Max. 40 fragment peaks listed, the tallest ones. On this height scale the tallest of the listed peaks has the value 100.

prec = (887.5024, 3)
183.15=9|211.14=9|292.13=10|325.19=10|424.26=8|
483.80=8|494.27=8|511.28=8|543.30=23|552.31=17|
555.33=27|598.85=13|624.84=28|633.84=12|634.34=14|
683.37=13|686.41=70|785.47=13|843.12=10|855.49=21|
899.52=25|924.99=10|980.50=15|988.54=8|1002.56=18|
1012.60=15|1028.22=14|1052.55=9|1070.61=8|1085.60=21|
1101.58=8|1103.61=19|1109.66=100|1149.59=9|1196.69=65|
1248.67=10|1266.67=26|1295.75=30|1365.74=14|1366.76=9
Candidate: AASGIDKLVFTYVVSPLNVPSIIEK (0.90)
Calculated monoisotopic mass: 2659.4837 Da
Bond coverage: 11 of 24
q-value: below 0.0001
Protein's organism: Enterocloster citroniae
Precursor neutral mass: 2659.485 Da
Residues whose order the peaks leave open: A1-V9, P20-K25
Ion assignments: 686.41 is y6; 785.47 is y7; 899.52 is y8; 1012.60 is y9; 1109.66 is y10; 555.33 is y10^2+; 1196.69 is y11; 598.85 is y11^2+; 1295.75 is y12; 855.49 is b9; 1002.56 is b10; 1103.61 is b11; 552.31 is b11^2+; 1266.67 is b12; 633.84 is b12^2+; 1365.74 is b13; 683.37 is b13^2+; 1085.60 is b11-18; 543.30 is b11-18^2+; 1248.67 is b12-18; 624.84 is b12-18^2+; 183.15 is int PL-28; 211.14 is int PL; 325.19 is int PLN; 634.34 is b12^2+ isotope

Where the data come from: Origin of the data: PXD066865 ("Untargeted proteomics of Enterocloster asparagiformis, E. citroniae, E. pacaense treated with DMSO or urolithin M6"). The sample: material: cell lysate; treatment: vehicle (DMSO); time: 4 h. Protein cleavage by trypsin. Tandem mass spectra were obtained on Orbitrap Fusion.